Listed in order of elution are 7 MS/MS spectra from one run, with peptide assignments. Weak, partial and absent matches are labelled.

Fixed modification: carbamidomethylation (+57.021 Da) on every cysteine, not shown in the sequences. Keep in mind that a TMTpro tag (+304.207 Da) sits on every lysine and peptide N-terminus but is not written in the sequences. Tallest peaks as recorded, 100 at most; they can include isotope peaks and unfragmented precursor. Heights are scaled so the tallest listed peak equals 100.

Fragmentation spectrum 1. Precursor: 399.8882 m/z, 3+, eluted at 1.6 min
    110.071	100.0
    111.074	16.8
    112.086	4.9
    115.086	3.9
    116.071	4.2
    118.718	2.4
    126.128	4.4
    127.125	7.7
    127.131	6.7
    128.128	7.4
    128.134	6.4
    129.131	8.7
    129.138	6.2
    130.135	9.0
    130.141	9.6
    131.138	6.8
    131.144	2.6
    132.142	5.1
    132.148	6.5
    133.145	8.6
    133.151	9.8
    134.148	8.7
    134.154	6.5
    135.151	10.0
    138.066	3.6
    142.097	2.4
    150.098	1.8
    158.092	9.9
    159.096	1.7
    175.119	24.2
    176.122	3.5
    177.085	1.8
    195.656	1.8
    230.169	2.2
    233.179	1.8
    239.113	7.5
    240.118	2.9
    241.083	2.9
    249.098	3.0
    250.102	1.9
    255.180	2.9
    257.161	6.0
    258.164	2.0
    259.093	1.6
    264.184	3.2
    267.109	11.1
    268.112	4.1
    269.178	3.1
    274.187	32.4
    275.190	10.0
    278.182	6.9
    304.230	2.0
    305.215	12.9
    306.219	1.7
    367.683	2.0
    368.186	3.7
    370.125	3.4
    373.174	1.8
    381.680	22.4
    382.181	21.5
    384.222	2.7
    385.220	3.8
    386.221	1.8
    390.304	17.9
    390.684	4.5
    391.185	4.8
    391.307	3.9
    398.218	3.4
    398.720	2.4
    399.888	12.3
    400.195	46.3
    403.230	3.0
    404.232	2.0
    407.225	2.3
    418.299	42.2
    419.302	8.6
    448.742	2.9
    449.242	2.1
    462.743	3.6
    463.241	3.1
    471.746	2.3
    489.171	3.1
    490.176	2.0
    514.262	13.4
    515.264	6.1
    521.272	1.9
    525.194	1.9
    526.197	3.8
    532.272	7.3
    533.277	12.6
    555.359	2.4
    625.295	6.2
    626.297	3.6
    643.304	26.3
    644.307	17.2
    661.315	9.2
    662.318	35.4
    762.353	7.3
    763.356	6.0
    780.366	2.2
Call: IHE[-18.0106]EEVR
Posterior probability: 70%
Could also be: IHEE[-18.0106]EVR (15%); other (15%)
Localization is not certain.
Taxon: Homo sapiens
Peak annotations for the first candidate:
110.071  imm. H
111.074  imm. H 13C
112.086  imm. R-NH3
126.128  tag reporter
127.125  tag reporter
127.131  tag reporter
128.128  tag reporter
128.134  tag reporter
129.131  tag reporter
129.138  tag reporter
130.135  tag reporter
130.141  tag reporter
131.138  tag reporter
131.144  tag reporter
132.142  tag reporter
132.148  tag reporter
133.145  tag reporter
133.151  tag reporter
134.148  tag reporter
134.154  tag reporter
135.151  tag reporter
158.092  y1-NH3
159.096  y1-NH3 13C
175.119  y1
176.122  y1 13C
241.083  E[-18.0106]E internal
249.098  HE[-18.0106] internal
257.161  y2-NH3
258.164  y2-NH3 13C
259.093  EE internal
269.178  b2-H2O++
274.187  y2
275.190  y2 13C
278.182  b2++
305.215  tag ion
306.219  tag ion 13C
370.125  E[-18.0106]EE internal
381.680  y6-H2O++
382.181  y6-H2O++ 13C
385.220  y3-H2O
386.221  y3-H2O 13C
390.304  a1
390.684  y6++
391.307  a1 13C
398.218  b4++
398.720  b4++ 13C
399.888  prec+++
403.230  y3
418.299  b1
419.302  b1 13C
462.743  b5++
463.241  b5++ 13C
514.262  y4-H2O
515.264  y4-H2O 13C
532.272  y4
555.359  b2
625.295  y5-H2O
626.297  y5-H2O 13C
643.304  y5
644.307  y5 13C
762.353  y6-H2O
763.356  y6-H2O 13C
780.366  y6

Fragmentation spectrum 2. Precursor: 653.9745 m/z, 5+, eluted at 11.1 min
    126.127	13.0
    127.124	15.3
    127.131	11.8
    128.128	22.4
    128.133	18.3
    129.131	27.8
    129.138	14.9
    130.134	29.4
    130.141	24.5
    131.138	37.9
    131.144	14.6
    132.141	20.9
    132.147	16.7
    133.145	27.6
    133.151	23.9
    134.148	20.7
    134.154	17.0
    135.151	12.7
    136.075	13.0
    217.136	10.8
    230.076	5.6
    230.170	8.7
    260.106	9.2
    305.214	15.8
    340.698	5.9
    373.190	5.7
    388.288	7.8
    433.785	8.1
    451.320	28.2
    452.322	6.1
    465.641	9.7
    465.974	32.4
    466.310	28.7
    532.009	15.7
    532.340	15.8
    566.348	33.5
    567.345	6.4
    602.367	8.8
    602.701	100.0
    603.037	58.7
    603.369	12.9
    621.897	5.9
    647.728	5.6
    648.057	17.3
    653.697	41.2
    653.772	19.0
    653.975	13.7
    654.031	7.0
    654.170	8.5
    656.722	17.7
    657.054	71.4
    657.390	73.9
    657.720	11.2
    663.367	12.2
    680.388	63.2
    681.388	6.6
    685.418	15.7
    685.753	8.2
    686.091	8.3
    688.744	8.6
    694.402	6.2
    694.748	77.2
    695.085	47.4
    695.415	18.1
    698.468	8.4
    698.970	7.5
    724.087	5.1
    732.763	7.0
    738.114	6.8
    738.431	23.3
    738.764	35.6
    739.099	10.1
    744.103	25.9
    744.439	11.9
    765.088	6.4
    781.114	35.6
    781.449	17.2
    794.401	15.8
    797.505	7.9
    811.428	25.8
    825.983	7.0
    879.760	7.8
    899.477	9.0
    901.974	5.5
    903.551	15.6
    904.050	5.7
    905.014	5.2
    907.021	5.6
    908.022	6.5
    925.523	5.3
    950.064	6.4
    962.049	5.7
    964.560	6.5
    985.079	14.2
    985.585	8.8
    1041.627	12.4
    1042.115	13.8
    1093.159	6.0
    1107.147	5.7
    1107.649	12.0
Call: EKPKPTPDYLMQLMNDK via the M+1 peak
Posterior probability: 99%
Calculated monoisotopic mass: 3263.8404 Da
Taxon: Homo sapiens
Stretches of unproven order: E1-K2, P3-K4, P5-T6, P7-D8
Peak annotations:
126.127  tag reporter
127.124  tag reporter
127.131  tag reporter
128.128  tag reporter
128.133  tag reporter
129.131  tag reporter
129.138  tag reporter
130.134  tag reporter
130.141  tag reporter
131.138  tag reporter
131.144  tag reporter
132.141  tag reporter
132.147  tag reporter
133.145  tag reporter
133.151  tag reporter
134.148  tag reporter
134.154  tag reporter
135.151  tag reporter
136.075  imm. Y
230.076  ND internal
260.106  MQ internal
305.214  tag ion
340.698  y3++
373.190  LMQ internal
433.785  b2++
451.320  y1
452.322  y1 13C
465.974  b4+++
466.310  b4+++ 13C
532.009  b6+++
532.340  b6+++ 13C
566.348  y2
602.701  b8+++
603.037  b8+++ 13C
603.369  b8+++ 13C2
653.772  prec^5
653.975  prec^5 13C
654.170  prec^5 13C2
657.054  b9+++
657.390  b9+++ 13C
657.720  b9+++ 13C2
663.367  y3-NH3
680.388  y3
681.388  y3 13C
694.748  b10+++
695.085  b10+++ 13C
695.415  b10+++ 13C2
698.468  b4++
698.970  b4++ 13C
738.431  b11+++
738.764  b11+++ 13C
739.099  b11+++ 13C2
781.114  b12+++
781.449  b12+++ 13C
794.401  y4-NH3
797.505  b6++
811.428  y4
903.551  b8++
904.050  b8++ 13C
985.079  b9++
985.585  b9++ 13C
1041.627  b10++
1107.147  b11++
1107.649  b11++ 13C

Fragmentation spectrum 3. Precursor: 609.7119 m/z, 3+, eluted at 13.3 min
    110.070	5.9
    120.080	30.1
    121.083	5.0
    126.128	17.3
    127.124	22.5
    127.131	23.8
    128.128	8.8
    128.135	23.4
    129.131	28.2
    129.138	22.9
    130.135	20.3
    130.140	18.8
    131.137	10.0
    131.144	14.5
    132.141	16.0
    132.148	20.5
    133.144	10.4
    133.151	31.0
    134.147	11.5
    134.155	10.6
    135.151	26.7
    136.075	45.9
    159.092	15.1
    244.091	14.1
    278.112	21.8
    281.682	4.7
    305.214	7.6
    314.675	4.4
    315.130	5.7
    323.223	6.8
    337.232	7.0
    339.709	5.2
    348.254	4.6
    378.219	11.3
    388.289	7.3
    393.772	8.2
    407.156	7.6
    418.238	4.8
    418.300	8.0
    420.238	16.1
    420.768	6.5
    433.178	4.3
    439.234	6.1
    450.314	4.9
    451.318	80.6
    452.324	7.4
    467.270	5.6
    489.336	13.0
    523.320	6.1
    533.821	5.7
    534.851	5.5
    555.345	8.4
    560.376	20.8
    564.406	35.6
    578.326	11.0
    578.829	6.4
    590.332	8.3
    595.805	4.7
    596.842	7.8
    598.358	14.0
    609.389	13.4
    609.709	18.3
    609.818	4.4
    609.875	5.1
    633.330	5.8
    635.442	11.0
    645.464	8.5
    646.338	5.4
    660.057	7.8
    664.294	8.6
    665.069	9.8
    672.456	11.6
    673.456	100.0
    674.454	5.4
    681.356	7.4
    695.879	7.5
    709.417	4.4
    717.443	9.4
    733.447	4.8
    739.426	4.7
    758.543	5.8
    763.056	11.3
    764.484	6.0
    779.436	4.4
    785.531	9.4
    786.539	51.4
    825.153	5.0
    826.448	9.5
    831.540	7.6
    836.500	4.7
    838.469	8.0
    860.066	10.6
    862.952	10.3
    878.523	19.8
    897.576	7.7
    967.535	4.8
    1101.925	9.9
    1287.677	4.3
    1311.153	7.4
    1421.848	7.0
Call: ALALIYNEALK
Posterior probability: 99%
Calculated monoisotopic mass: 1826.1163 Da
Error: -1.3 ppm
Taxon: Homo sapiens
Stretches of unproven order: A1-L2
Peak annotations:
126.128  tag reporter
127.124  tag reporter
127.131  tag reporter
128.128  tag reporter
128.135  tag reporter
129.131  tag reporter
129.138  tag reporter
130.135  tag reporter
130.140  tag reporter
131.137  tag reporter
131.144  tag reporter
132.141  tag reporter
132.148  tag reporter
133.144  tag reporter
133.151  tag reporter
134.147  tag reporter
134.155  tag reporter
135.151  tag reporter
136.075  imm. Y
244.091  NE internal
278.112  YN internal
305.214  tag ion
315.130  NEA internal
348.254  a1
407.156  YNE internal
451.318  y1
452.324  y1 13C
489.336  b2
560.376  b3
564.406  y2
609.709  prec+++
635.442  y3
645.464  a4
673.456  b4
674.454  b4 13C
717.443  y10-H2O++
758.543  a5
764.484  y4
786.539  b5
878.523  y5

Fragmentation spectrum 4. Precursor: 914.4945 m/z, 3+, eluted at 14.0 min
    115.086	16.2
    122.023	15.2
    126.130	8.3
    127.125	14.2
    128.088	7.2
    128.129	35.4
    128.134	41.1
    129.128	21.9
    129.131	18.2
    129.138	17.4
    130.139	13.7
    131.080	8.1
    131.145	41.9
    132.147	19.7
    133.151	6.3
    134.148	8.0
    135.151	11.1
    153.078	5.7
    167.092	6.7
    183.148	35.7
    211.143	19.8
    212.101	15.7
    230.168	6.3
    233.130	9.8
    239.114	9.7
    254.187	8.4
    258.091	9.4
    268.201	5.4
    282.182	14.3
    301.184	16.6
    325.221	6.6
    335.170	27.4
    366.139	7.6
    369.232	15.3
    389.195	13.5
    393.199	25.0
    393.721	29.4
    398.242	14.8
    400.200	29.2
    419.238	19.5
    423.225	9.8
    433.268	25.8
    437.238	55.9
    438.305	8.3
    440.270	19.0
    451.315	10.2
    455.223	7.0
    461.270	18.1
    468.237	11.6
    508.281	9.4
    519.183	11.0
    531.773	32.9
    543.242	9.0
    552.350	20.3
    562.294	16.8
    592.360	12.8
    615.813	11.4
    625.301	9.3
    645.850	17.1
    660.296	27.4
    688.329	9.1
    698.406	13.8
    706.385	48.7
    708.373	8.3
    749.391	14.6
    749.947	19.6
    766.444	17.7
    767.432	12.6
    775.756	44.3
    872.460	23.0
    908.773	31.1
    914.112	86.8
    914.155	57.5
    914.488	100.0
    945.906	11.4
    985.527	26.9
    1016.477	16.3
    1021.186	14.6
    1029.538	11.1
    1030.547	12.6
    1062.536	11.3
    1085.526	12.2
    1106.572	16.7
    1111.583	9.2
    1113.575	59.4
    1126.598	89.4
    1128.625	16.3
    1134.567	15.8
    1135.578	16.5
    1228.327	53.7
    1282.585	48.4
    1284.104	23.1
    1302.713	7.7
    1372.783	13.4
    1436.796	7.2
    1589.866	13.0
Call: QWSPCVAPLRLPGGPTGLQPFR via the M+3 peak
Posterior probability: 50%
Could also be: other (50%)
Peak annotations:
126.130  tag reporter
127.125  tag reporter
128.129  tag reporter
128.134  tag reporter
129.128  tag reporter
129.131  tag reporter
129.138  tag reporter
130.139  tag reporter
131.145  tag reporter
132.147  tag reporter
133.151  tag reporter
134.148  tag reporter
135.151  tag reporter
419.238  y3
433.268  b1
698.406  y13++
706.385  b3
1029.538  y10
1030.547  y10 13C
1062.536  b6
1126.598  y11

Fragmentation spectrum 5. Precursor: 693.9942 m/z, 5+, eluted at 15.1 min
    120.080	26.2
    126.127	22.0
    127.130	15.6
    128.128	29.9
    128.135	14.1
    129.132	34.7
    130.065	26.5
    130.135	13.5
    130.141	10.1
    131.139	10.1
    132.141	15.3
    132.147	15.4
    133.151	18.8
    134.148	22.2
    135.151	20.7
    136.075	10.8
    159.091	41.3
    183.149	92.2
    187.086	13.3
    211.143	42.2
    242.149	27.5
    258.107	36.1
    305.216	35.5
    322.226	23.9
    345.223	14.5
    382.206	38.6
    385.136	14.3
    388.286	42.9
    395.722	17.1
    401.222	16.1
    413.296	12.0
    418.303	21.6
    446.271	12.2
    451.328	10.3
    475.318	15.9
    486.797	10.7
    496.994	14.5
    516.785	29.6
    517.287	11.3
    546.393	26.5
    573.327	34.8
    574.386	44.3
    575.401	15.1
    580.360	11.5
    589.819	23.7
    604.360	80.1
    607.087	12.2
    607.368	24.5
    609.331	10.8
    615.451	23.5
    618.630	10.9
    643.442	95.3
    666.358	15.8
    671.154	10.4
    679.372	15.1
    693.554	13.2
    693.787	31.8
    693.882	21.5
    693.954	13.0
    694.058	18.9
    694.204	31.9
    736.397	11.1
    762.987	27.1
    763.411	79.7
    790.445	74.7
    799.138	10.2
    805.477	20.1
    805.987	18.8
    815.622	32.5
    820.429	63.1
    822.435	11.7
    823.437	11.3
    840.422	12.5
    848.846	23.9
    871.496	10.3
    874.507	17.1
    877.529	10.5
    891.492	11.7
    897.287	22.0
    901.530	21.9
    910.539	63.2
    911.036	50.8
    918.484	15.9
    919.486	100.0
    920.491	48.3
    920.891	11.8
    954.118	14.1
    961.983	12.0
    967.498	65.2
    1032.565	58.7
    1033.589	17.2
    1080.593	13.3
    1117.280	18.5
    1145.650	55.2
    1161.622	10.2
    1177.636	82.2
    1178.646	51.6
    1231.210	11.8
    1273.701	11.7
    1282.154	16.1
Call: IGEWELIQESGVPLKPLFGPGYTGIR via the M+1 peak
Posterior probability: 99%
Calculated monoisotopic mass: 3463.9365 Da
Taxon: Homo sapiens
Stretches of unproven order: E9-V12, P13-L14, G24-R26
Peak annotations:
120.080  imm. F
126.127  tag reporter
127.130  tag reporter
128.128  tag reporter
128.135  tag reporter
129.132  tag reporter
130.135  tag reporter
130.141  tag reporter
131.139  tag reporter
132.141  tag reporter
132.147  tag reporter
133.151  tag reporter
134.148  tag reporter
135.151  tag reporter
136.075  imm. Y
159.091  imm. W
183.149  PL-CO internal
211.143  PL internal
242.149  IQ internal
258.107  QE internal
305.216  tag ion
345.223  y3
382.206  y7++
418.303  b1
446.271  y4
475.318  b2
546.393  LK internal
604.360  b3
607.368  y14+++
609.331  y5
643.442  PLK internal
666.358  y6
763.411  y7
790.445  b4
805.477  y12++
820.429  y8
891.492  a5
901.530  y14-H2O++
910.539  y14++
911.036  y14++ 13C
919.486  b5
920.491  b5 13C
967.498  y9
1032.565  b6
1080.593  y10
1145.650  b7
1177.636  y11
1178.646  y11 13C
1273.701  b8

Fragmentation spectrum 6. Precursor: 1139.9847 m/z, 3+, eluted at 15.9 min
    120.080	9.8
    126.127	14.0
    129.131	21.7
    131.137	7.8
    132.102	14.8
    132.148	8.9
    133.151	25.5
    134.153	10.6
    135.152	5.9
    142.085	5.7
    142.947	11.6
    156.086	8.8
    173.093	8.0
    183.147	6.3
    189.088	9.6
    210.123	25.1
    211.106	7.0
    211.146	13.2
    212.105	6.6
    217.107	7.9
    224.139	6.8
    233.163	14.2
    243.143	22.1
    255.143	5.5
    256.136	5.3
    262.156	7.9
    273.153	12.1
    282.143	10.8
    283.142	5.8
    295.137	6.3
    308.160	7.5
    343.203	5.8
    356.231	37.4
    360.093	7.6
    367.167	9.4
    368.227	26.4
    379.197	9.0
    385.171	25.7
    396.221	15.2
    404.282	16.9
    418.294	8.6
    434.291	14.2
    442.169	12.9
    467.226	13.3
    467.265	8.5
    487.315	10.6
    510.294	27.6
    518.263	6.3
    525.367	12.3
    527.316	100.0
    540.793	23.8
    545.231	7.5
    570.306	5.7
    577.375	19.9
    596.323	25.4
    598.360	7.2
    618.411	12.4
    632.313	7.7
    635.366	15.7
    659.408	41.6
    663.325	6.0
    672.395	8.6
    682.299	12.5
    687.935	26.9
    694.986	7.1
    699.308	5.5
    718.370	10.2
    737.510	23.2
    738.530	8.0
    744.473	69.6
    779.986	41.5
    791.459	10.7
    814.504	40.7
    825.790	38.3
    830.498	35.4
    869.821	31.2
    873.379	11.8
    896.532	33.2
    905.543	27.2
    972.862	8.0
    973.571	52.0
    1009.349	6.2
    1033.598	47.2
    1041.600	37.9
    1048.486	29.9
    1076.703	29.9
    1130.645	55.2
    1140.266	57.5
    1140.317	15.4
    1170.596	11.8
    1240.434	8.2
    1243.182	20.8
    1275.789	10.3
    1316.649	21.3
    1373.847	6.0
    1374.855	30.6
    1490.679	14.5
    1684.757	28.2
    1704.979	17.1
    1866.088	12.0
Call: KPEIAQVIASYTATGPEQLTLAPGQLI
Posterior probability: 90%
Calculated monoisotopic mass: 3416.9416 Da
Error: -2.7 ppm
Taxon: Homo sapiens
Stretches of unproven order: P2-I4, A5-Q6, S10-T14, G15-L21, P23-I27
Peak annotations:
126.127  tag reporter
129.131  tag reporter
131.137  tag reporter
132.148  tag reporter
133.151  tag reporter
134.153  tag reporter
135.152  tag reporter
283.142  PGQ internal
385.171  TGPE internal
396.221  PGQL internal
510.294  y5-NH3
527.316  y5
598.360  y6
687.935  b7++
737.510  b1
744.473  b8++
779.986  b9++
814.504  b10-H2O++
896.532  b11-NH3++
1041.600  b14++
1076.703  b4
1275.789  b6
1374.855  b7

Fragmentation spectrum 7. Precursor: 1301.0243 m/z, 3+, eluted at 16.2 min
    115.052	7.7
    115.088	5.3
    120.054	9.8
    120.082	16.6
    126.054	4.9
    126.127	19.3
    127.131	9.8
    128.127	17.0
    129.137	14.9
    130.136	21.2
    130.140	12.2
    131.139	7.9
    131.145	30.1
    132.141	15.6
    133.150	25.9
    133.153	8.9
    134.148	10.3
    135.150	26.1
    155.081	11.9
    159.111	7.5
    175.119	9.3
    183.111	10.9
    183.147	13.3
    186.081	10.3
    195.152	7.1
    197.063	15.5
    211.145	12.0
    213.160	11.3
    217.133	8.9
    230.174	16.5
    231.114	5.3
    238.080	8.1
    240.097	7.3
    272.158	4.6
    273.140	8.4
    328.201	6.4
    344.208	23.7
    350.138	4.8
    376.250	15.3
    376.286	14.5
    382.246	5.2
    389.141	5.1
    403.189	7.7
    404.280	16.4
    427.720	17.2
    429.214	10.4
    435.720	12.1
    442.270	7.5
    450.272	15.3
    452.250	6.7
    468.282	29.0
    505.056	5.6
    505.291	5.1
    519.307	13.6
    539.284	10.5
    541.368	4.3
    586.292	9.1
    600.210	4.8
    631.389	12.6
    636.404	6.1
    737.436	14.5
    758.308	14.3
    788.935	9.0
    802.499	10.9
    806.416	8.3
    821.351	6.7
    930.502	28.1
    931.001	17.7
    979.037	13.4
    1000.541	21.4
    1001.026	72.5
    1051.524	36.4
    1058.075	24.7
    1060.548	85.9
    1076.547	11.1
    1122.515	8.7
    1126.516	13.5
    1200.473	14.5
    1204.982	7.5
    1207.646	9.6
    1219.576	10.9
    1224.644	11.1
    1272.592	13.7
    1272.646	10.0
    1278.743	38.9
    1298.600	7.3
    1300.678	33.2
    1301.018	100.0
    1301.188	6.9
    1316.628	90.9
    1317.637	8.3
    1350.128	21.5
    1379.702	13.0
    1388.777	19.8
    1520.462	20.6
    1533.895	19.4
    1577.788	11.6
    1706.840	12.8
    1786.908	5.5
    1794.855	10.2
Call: AEDASKFELCQLLPLFLPPTTVPPECYR via the M+1 peak
Posterior probability: 90%
Calculated monoisotopic mass: 3899.0499 Da
Taxon: Homo sapiens
Stretches of unproven order: D3-E8, L9-L12, P14-L17, T20-V22, P23-Y27
Peak annotations:
120.082  imm. F
126.127  tag reporter
127.131  tag reporter
128.127  tag reporter
129.137  tag reporter
130.136  tag reporter
130.140  tag reporter
131.139  tag reporter
131.145  tag reporter
132.141  tag reporter
133.150  tag reporter
133.153  tag reporter
134.148  tag reporter
135.150  tag reporter
175.119  y1
376.250  b1
505.291  b2
821.351  y6
1001.026  b12++
1122.515  y9
1207.646  y20++
1219.576  y10
1298.600  y11-H2O
1300.678  prec+++
1301.018  prec+++ 13C
1316.628  y11
1317.637  y11 13C
1786.908  y15

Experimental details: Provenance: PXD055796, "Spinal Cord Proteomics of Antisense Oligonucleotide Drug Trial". Organism of origin: Homo sapiens. Experimental condition: run type: fraction series; material: spinal cord tissue; extract: high-pH reversed-phase peptide fraction; fraction: 28. Digestion protease: trypsin. For these measurements the instrument was Orbitrap Astral and fragmentation was done by HCD.